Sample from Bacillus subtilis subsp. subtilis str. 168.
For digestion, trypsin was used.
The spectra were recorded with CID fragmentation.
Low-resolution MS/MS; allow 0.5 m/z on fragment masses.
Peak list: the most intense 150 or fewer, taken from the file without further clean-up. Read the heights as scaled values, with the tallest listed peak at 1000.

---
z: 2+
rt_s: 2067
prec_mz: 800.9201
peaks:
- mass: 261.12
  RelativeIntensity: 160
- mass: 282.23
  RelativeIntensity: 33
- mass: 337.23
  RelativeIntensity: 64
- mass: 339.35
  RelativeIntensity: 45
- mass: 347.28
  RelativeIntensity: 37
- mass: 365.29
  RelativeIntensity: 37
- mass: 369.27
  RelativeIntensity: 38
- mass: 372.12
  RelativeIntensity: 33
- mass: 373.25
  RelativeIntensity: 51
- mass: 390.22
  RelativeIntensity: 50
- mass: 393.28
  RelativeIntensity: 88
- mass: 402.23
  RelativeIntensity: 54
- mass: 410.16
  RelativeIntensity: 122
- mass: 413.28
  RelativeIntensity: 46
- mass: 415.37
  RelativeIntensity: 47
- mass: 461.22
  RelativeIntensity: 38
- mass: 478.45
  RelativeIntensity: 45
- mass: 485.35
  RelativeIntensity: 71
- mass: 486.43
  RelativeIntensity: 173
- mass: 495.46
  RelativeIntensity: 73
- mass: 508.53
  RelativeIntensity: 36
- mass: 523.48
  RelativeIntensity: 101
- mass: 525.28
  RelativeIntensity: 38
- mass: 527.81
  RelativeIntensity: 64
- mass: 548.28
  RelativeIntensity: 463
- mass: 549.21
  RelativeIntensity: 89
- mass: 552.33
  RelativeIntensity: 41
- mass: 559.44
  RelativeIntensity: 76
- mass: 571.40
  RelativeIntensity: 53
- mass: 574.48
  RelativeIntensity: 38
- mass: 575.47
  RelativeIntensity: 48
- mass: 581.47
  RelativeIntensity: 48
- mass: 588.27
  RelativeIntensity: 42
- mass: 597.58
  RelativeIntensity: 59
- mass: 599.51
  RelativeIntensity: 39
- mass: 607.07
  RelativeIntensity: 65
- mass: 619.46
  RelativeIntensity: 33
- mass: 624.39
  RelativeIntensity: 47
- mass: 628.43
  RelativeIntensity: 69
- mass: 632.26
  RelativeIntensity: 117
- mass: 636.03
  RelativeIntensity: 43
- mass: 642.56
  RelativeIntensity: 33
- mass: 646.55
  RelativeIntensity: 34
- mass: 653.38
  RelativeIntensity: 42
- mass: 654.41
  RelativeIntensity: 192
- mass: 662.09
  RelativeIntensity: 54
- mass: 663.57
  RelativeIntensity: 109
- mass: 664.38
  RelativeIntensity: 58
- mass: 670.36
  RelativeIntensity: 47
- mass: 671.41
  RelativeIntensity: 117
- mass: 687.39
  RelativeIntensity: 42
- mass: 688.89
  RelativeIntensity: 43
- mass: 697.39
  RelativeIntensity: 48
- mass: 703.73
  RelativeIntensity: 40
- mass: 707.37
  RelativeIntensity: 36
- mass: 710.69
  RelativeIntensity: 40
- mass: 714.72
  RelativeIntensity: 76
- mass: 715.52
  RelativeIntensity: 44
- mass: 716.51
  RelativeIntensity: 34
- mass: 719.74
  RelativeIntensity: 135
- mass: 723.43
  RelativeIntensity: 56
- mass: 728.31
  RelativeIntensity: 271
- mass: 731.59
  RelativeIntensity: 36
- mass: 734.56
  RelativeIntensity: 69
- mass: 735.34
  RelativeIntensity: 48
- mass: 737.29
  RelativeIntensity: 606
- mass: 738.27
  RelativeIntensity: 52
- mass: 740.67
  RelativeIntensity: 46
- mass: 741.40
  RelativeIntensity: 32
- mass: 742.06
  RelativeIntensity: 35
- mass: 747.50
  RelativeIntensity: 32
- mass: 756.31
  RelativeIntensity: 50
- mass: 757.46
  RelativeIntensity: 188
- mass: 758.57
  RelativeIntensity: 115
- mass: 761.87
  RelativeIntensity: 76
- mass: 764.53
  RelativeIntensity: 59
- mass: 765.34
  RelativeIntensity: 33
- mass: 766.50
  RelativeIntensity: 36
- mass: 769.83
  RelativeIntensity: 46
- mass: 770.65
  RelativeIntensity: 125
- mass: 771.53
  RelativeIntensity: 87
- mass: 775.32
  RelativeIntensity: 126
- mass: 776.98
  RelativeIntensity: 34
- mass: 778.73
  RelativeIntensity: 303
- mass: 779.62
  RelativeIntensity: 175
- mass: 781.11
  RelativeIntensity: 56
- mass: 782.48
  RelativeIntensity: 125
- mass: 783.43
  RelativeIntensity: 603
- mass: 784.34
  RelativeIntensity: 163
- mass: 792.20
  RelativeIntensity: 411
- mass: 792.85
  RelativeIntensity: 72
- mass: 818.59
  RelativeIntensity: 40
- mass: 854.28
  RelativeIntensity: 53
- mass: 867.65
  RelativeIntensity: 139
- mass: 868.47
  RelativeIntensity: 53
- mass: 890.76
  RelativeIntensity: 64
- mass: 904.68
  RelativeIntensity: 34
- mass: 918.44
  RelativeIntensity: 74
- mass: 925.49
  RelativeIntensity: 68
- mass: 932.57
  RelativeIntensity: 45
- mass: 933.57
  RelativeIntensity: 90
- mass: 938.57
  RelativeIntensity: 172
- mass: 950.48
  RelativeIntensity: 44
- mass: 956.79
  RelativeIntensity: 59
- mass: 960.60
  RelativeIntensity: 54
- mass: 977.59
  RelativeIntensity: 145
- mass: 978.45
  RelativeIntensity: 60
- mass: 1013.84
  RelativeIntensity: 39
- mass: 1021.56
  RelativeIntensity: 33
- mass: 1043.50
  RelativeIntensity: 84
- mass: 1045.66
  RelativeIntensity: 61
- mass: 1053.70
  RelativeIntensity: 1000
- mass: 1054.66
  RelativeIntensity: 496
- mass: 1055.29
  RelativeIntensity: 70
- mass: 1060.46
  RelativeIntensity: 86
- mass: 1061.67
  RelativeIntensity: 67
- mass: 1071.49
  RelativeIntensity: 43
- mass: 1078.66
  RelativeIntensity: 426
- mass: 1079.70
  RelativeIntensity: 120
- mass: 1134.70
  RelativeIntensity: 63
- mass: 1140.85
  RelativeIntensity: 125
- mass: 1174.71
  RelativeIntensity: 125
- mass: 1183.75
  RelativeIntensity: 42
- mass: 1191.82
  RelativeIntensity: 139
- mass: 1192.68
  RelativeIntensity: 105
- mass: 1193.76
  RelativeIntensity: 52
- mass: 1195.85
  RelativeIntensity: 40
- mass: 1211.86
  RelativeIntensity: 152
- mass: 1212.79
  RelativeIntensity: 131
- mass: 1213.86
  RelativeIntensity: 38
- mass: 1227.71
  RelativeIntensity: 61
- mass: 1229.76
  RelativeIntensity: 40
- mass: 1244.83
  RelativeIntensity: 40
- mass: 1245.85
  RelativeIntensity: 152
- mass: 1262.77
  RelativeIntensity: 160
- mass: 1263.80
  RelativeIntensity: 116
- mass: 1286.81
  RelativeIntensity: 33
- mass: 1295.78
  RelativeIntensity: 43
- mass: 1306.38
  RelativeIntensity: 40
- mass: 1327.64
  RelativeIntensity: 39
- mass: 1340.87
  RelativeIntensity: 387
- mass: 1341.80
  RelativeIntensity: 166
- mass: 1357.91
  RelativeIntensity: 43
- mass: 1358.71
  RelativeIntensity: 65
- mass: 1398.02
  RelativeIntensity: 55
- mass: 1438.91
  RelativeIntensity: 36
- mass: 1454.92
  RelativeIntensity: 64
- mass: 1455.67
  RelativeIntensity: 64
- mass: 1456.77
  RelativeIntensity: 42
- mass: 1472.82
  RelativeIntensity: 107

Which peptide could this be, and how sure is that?
[Carbamidomethyl]-APIALTSRADSAENK, strong, 85%

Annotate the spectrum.
y2 = 261.12; b3 = 339.35; y3-NH3 = 373.25; y3 = 390.22; b4 = 410.16; a5 = 495.46; b5 = 523.48; y5 = 548.28; y5 M+1 = 549.21; b6 = 624.39; y12²⁺ = 632.26; y6 = 663.57; y6 M+1 = 664.38; y7 = 734.56; y14²⁺ = 737.29; p-H2O²⁺ = 792.20; b8 = 867.65; b8 M+1 = 868.47; b9 = 938.57; y9-NH3 = 960.60; y9 = 977.59; y9 M+1 = 978.45; b10 = 1053.70; b10 M+1 = 1054.66; y10 = 1078.66; y10 M+1 = 1079.70; b11 = 1140.85; y11-NH3 = 1174.71; y11 = 1191.82; y11 M+1 = 1192.68; b12 = 1211.86; b12 M+1 = 1212.79; y12-H2O = 1244.83; y12 = 1262.77; y12 M+1 = 1263.80; b13 = 1340.87; b13 M+1 = 1341.80; y13-H2O = 1357.91; y14 = 1472.82

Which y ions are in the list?
y2, y3, y5, y6, y7, y9, y10, y11, y12 and y14.

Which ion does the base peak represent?
What appears at m/z 1053.70 is b10, namely the first 10 residues (APIALTSRAD), charge 1+.

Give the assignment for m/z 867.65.
The peak at m/z 867.65 comes from b8, that is, the first 8 residues (APIALTSR), charge 1+.

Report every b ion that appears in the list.
b3, b4, b5, b6, b8, b9, b10, b11, b12 and b13.